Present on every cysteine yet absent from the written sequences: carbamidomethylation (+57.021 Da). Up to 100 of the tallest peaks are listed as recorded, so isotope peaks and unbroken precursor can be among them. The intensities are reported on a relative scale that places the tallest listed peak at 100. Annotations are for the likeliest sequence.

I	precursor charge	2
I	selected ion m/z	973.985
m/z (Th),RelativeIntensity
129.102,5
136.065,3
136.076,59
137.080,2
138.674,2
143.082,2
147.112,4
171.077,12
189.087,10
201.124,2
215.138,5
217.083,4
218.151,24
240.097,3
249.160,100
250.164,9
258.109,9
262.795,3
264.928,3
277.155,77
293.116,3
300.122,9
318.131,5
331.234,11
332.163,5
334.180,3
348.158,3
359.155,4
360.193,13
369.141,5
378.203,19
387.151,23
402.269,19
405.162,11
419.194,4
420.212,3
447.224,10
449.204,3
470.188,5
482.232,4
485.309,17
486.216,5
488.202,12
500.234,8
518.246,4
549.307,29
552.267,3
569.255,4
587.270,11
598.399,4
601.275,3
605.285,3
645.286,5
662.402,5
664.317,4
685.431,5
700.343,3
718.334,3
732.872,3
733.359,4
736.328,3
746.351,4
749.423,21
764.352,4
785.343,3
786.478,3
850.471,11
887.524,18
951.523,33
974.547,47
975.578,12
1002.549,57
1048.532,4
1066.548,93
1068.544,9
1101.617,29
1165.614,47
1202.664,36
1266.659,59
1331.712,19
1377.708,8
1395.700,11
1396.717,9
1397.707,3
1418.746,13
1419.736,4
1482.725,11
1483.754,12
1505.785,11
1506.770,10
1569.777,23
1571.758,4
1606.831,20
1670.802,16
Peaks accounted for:
- 147.112: y1 +K
- 218.151: y2 +A
- 331.234: y3 +I
- 402.269: y4 +A
- 549.307: y5 +M(+15.99)
- 662.402: y6 +I
- 749.423: y7 +S
- 850.471: y8 +T
- 951.523: y9 +T
- 1066.548: y10 +D
- 1165.614: y11 +V
- 1266.659: y12 +T
- 1395.700: y13 +E
- 1482.725: y14 +S
- 1569.777: y15 +S
- 1670.802: y16 +T
- 277.155: b2 +YL
- 378.203: b3 +T
- 552.267: b5 +SS
- 129.102: y1-18
- 201.124: y2-17
- 485.309: y5-64
- 786.478: y8-64
- 887.524: y9-64
- 1002.549: y10-64
- 1048.532: y10-18
- 1101.617: y11-64
- 1202.664: y12-64
- 1331.712: y13-64
- 1377.708: y13-18
- 1418.746: y14-64
- 732.872: y14-18^2
- 733.359: y14-17^2
- 360.193: b3-18
- 447.224: b4-18
- 764.352: b7-18
- 249.160: a2
- 171.077: internal TS-18
- 189.087: internal TS
- 215.138: internal LT
- 217.083: internal SE
- 300.122: internal SET-18
- 318.131: internal SET
- 332.163: internal IM(+15.99)A
- 348.158: internal SIM(+15.99)
- 405.162: internal TSSE
- 419.194: internal SIM(+15.99)A
- 449.204: internal TSIM(+15.99)
- 136.076: immonium Y
- 137.080: immonium Y 13C
- 250.164: a2 13C
Peptide matches: {"YLTSSETVDTTSIM(+15.99)AIAK": "99%"}
Modified residues: oxidation on M14
Monoisotopic mass: 1945.9554 Da
Intensity explained: 77%
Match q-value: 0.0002
Species: Trichoplusia ni
Order not shown by the fragments: Y1-L2

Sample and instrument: Species in the dataset: Spodoptera frugiperda and Trichoplusia ni. Sample details: strain: High Five; material: cells; extract: tryptic peptides, high pH reversed-phase prefractionated; method: MaxQuant Andromeda peak list, HCD FTMS. The protease used was trypsin. The peak lists were processed by MaxQuant, which moves fragments of known charge to their 1+ m/z.